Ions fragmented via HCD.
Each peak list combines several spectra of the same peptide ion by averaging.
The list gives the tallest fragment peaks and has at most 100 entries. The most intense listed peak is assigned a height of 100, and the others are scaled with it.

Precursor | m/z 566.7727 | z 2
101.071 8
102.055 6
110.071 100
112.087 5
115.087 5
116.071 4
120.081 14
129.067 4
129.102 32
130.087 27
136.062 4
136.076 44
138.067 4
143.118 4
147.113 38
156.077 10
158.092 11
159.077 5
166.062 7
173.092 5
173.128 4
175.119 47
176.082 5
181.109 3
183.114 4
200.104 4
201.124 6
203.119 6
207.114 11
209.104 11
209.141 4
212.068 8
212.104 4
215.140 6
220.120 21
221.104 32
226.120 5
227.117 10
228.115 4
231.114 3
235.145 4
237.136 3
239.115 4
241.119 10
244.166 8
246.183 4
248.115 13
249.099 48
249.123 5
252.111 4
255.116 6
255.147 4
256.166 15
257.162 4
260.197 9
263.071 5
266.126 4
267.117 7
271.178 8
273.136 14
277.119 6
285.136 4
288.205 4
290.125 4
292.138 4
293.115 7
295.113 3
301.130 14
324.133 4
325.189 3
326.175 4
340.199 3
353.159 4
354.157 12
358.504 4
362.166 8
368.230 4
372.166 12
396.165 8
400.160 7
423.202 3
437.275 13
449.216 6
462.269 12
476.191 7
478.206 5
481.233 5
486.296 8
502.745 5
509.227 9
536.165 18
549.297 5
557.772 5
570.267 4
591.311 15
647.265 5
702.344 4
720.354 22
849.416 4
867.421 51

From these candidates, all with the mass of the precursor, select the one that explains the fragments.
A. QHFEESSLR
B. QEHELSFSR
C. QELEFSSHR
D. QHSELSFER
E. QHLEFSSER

Candidate A: QHFEESSLR.

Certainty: 0.99
Annotated peaks:
- H immonium, 110.071
- y7, 867.421
- b2-NH3, 249.099
- y1, 175.119
- y6, 720.354
- y5, 591.311
- F immonium, 120.081
- b2-H2O, 248.115
- y4, 462.269
- y1-NH3, 158.092
- b3-NH3, 396.165
- y2-NH3, 271.178
- a1, 101.071
- E immonium, 102.055
- y8^2, 502.745
- b2-H2O isotope, 249.123
- R-NH3 immonium, 112.087
- precursor-H2O^2, 557.772
- y6-H2O, 702.344
- y2, 288.205
- b2, 266.126
- y7-H2O, 849.416